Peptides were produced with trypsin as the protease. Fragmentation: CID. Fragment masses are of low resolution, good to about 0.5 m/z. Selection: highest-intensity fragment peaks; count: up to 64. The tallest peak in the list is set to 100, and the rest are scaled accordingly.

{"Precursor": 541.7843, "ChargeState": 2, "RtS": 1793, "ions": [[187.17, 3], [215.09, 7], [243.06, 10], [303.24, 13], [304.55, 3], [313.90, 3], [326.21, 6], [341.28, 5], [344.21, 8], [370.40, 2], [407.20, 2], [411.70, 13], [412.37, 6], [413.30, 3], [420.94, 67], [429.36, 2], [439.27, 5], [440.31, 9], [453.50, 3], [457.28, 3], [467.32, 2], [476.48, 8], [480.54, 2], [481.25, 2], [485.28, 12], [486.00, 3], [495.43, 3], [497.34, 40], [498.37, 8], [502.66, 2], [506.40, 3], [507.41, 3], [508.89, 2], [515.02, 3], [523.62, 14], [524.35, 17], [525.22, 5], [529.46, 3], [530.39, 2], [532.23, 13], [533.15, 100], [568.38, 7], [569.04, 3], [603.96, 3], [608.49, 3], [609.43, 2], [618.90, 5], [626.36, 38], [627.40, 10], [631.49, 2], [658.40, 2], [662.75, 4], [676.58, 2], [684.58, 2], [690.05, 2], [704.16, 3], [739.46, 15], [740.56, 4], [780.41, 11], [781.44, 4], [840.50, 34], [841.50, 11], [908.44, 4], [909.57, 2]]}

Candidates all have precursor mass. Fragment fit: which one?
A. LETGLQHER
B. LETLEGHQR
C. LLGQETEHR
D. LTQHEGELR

The answer is LETLEGHQR, option B. Looking at matched b and y ions, we get 11 for A, 15 for B, 3 for C and 7 for D.

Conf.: very high, 99%
Peak identities:
243.06: b(2)
303.24: y(2)
326.21: b(3)-H2O
344.21: b(3)
420.94: y(7)^2+
429.36: a(4)
439.27: b(4)-H2O
440.31: y(3)
457.28: b(4)
476.48: y(8)-H2O^2+
485.28: y(8)^2+
497.34: y(4)
498.37: y(4) isotope
533.15: parent-H2O^2+
568.38: b(5)-H2O
626.36: y(5)
627.40: y(5) isotope
739.46: y(6)
740.56: y(6) isotope
780.41: b(7)
781.44: b(7) isotope
840.50: y(7)
841.50: y(7) isotope
908.44: b(8)
909.57: b(8) isotope